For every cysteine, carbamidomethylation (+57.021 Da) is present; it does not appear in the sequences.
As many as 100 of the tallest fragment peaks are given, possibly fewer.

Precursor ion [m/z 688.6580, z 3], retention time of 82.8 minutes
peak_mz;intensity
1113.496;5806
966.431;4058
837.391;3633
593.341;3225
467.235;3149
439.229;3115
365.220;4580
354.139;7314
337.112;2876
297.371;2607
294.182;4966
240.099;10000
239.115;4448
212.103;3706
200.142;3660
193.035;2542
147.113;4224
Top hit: EQNIDITHFEEDLDAFK
Conf.: 90%
Other contenders: none in contention
Modified residues: none
Calculated monoisotopic mass: 2062.9484 Da
Precursor error: +1.8 ppm
Explained intensity: 71%
From protein: Serine/threonine-protein kinase MRCK beta (SPD_1072, A0A0H2ZNJ9)
Location: 334-350
Protein's organism: Streptococcus pneumoniae
Observed mass: 2062.952 Da
Order not shown by the fragments: E1-H8, E11-D12, L13-D14
Annotation:
147.113	y1
294.182	y2
365.220	y3
593.341	y5
837.391	y7
966.431	y8
1113.496	y9
240.099	b2-H2O
354.139	b3-H2O
239.115	internal-TH

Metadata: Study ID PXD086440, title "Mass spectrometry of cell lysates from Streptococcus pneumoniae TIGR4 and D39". The study's record names Streptococcus pneumoniae TIGR4 and Streptococcus pneumoniae D39. Recorded for this sample: strain: TIGR4; genotype: wild type; material: cell lysate; extract: size-exclusion fractions 4-5, >10 kDa, SDS-PAGE band. The proteins underwent trypsin digestion. Run on Q Exactive HF.